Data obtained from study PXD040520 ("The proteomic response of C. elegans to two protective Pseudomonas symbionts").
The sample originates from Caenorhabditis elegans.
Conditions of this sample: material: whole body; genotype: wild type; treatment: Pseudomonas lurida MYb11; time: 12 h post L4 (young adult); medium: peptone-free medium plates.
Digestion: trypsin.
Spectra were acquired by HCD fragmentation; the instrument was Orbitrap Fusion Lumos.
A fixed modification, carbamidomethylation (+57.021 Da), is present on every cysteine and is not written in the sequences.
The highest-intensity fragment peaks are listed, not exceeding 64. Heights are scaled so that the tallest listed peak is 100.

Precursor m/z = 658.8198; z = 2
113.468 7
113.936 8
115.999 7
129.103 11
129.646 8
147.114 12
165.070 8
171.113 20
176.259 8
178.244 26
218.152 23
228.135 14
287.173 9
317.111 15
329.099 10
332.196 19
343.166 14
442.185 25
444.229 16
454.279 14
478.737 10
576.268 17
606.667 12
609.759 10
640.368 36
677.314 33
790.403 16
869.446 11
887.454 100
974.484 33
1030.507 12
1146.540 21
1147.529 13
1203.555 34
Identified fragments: 147.114 -> y(1) +K, 332.196 -> y(3) +GQ, 576.268 -> y(5) +ED, 677.314 -> y(6) +T, 790.403 -> y(7) +L, 887.454 -> y(8) +P, 444.229 -> y(8)++, 974.484 -> y(9) +S, 1146.540 -> y(11) +GD, 1203.555 -> y(12) +G, 171.113 -> b(2) +LG, 228.135 -> b(3) +G, 343.166 -> b(4) +D, 129.103 -> y(1)-H2O, 869.446 -> y(8)-H2O, 478.737 -> y(9)-H2O++, 317.111 -> GGDS internal
Assignment: LGGDSPLTEDGQK - 0.99
Share of listed intensity explained: 63% | Protein match: 6-phosphofructo-2-kinase/fructose-2,6-bisphosphatase (pfkb-1.2, Q21122) | Taxon: Caenorhabditis elegans | Measured neutral mass: 1315.625 Da